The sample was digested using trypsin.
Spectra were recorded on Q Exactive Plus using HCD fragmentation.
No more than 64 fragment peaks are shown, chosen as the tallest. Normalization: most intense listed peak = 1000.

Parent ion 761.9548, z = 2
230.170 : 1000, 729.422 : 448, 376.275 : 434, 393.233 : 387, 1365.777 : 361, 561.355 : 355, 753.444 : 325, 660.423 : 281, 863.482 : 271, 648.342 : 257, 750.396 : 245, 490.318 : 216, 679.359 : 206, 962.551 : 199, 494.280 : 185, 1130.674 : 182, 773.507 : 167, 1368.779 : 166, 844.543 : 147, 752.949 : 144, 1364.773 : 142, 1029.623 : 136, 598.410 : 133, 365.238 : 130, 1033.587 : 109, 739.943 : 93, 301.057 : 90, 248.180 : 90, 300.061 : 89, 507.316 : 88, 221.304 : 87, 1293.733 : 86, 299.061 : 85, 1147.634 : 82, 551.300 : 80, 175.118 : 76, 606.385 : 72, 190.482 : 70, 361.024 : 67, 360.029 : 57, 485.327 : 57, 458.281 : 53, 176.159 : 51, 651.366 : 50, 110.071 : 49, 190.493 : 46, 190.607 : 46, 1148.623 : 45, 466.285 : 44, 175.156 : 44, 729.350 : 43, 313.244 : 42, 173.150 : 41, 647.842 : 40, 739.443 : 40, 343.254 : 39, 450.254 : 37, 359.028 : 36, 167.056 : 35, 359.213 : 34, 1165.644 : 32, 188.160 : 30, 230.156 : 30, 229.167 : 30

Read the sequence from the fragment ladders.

In neutral form, the 2+ precursor at m/z 761.9548 has a mass of 1521.895 Da.

In the y series, reading runs from the C-terminus and begins at water plus a proton (19.018):
y1 376.275: +357.257 = K(+229.16)
y2 490.318: +114.043 = N
y3 561.355: +71.037 = A
y4 660.423: +99.068 = V
y5 773.507: +113.084 = L/I
y6 844.543: +71.036 = A
y8 1029.623: +185.080 = tentatively A + N, or G + Q, order unknown
y9 1130.674: +101.051 = T
Step from the last y ion to MH+: 392.23 = Y with the terminal +229.16

b-ion ladder, read starting at the N-terminus, from a single proton (1.007):
b1 393.233: +392.226 = Y with the terminal +229.16
b2 494.280: +101.047 = T
b3 551.300: +57.020 = G
b4 679.359: +128.059 = Q
b5 750.396: +71.037 = A
b6 863.482: +113.086 = L/I
b7 962.551: +99.069 = V
b8 1033.587: +71.036 = A
b9 1147.634: +114.047 = N
Whole peptide (MH+, less water) minus the last b ion: 357.26 = K(+229.16)

This spectrum was matched to [TMT6plex]-YTGQAIVANK[TMT6plex], which has a computed mass of 1521.892 Da. Note that the steps do not separate L from I.

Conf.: 99%
Ion assignments:
230.170  intact tag
376.275  y(1)+
393.233  b(1)+
561.355  y(3)+
753.444  p-NH3++
660.423  y(4)+
863.482  b(6)+
750.396  b(5)+
490.318  y(2)+
679.359  b(4)+
962.551  b(7)+
494.280  b(2)+
1130.674  y(9)+
773.507  y(5)+
844.543  y(6)+
752.949  p-H2O++
1029.623  y(8)+
365.238  a(1)+
1033.587  b(8)+
1147.634  b(9)+
551.300  b(3)+
651.366  a(4)+
466.285  a(2)+